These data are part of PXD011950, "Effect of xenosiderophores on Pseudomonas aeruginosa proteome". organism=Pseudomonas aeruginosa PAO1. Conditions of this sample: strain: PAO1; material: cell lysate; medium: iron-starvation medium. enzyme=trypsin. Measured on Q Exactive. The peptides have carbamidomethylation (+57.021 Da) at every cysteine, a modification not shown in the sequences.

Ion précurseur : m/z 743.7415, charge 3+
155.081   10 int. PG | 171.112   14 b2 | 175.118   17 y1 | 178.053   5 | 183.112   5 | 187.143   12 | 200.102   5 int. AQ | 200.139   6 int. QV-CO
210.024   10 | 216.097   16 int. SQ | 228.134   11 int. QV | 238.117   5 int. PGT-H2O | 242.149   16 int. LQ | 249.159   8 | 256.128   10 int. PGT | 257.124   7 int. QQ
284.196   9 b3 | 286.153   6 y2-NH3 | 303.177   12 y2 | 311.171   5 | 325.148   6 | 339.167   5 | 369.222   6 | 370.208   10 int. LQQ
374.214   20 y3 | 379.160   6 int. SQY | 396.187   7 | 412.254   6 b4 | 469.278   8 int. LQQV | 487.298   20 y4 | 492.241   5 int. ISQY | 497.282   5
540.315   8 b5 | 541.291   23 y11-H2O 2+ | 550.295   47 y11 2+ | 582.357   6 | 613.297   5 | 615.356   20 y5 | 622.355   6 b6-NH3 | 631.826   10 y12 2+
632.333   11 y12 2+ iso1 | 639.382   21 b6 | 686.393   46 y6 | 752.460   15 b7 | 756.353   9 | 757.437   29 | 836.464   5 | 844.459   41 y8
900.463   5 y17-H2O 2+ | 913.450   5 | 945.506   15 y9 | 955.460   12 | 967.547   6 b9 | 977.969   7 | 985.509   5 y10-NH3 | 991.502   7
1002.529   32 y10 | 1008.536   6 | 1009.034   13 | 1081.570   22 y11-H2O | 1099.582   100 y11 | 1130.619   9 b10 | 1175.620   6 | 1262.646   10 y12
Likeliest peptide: GILQQVISQYPGTSAAQLAQR [99%]
Modifications: none
Molecular formula: C97H161N29O31
Share of listed intensity explained: 79%
Bond coverage: 17 of 20
Taxon: Pseudomonas aeruginosa
Residues whose order the peaks leave open: G1-I2, S8-Q9, S14-A15